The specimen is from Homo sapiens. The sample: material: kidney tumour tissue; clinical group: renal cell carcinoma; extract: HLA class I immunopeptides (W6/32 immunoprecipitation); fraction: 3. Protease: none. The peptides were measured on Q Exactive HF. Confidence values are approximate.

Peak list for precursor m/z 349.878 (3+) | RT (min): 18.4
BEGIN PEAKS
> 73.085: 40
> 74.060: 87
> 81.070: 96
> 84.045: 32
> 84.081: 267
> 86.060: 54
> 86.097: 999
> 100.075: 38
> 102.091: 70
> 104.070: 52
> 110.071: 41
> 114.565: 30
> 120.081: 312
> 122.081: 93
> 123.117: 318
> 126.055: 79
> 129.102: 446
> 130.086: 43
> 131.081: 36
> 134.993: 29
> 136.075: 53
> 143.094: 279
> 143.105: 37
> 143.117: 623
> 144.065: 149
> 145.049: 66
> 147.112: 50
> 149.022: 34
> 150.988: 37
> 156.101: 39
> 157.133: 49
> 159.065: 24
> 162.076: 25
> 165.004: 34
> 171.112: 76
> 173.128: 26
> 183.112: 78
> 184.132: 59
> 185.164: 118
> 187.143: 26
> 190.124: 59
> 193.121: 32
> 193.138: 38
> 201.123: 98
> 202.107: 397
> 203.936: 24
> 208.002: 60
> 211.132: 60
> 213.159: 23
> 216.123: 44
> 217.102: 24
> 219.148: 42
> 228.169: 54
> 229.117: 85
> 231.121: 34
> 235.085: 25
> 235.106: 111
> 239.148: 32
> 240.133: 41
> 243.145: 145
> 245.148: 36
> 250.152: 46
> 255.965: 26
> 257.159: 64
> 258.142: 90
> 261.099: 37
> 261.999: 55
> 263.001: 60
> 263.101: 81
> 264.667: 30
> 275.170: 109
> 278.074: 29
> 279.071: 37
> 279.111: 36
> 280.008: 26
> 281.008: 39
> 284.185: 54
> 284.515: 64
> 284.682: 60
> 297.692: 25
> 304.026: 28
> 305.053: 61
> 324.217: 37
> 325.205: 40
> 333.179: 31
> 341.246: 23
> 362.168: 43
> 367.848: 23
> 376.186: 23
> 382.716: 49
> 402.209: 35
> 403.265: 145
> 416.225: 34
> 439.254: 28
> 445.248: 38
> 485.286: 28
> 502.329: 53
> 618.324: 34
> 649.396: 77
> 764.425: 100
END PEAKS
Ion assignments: immonium L/I (86.097); a2 (143.117); y1-H2O (129.102); immonium F (120.081); immonium K-NH3 (84.081); y3 (403.265); y2 (275.170); y6 (764.425); y2-NH3 (258.142); y1^2+ (74.060); y5 (649.396); b2 (171.112); y2-H2O (257.159); y4 (502.329); y1 (147.112); y6^2+ (382.716); int(DFV) (362.168); y1-NH3 (130.086); y5^2+ (325.205); immonium Q-NH3 (84.045); y7^2+ (439.254); int(LDF) (376.186)
ID: AVLDFVKQK
Estimated confidence: 0.99
Theoretical neutral mass: 1046.6124 Da
Explained intensity: 45%
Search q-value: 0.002
Species: Homo sapiens
Observed mass: 1046.612 Da